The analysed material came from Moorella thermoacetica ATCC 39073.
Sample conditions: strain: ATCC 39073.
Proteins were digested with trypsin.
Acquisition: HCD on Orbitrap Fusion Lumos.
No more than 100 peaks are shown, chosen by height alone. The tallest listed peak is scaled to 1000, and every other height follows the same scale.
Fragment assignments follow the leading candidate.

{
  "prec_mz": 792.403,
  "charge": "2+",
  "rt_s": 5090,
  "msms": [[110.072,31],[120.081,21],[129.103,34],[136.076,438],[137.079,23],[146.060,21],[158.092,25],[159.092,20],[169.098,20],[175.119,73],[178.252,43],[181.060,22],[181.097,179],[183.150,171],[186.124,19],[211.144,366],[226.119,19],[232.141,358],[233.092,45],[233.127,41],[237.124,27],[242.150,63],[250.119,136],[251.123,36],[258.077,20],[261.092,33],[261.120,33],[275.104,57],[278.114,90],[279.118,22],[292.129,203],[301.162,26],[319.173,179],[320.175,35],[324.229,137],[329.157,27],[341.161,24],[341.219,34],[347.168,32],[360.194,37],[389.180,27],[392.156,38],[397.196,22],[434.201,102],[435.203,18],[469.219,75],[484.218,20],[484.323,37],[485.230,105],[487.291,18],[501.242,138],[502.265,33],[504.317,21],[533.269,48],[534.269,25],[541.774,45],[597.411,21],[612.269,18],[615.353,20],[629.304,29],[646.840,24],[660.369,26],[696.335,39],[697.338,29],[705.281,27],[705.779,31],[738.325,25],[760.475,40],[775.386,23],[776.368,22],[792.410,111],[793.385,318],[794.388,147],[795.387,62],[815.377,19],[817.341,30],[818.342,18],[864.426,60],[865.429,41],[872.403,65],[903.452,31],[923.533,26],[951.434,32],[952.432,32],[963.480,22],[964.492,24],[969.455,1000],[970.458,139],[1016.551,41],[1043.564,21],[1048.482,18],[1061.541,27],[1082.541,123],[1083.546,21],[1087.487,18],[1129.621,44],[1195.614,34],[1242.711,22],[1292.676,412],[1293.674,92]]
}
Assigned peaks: 175.119 (y1 +R), 232.141 (y2 +G), 347.168 (y3 +D), 501.242 (y5 +PG), 629.304 (y6 +Q), 815.377 (y7 +W), 872.403 (y8 +G), 969.455 (y9 +P), 485.230 (y9 2+), 1082.541 (y10 +L), 541.774 (y10 2+), 1195.614 (y11 +L), 1292.676 (y12 +P), 646.840 (y12 2+), 292.129 (b2 +YQ), 389.180 (b3 +P), 502.265 (b4 +L), 615.353 (b5 +L), 158.092 (y1-NH3), 329.157 (y3-H2O), 484.218 (y5-NH3), 612.269 (y6-NH3), 952.432 (y9-NH3), 275.104 (b2-NH3), 183.150 (PL-CO internal), 211.144 (PL internal), 226.119 (QP internal), 324.229 (PLL internal), 341.161 (PGW internal), 469.219 (PGWQ internal), 136.076 (imm Y), 159.092 (imm W), 137.079 (imm Y 13C), 970.458 (y9 13C), 1083.546 (y10 13C), 1293.674 (y12 13C)
Candidate sequences:
1) YQPLLPGWQPGDGR - 99%
Modified residues: none
Molecular formula: C73H106N20O20
Theoretical neutral mass: 1582.7892 Da
Matched intensity: 60%
Cleavages seen: 11 of 13
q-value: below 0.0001
Measured neutral mass: 1582.791 Da
Order taken from the database: Y1-Q2, P10-G11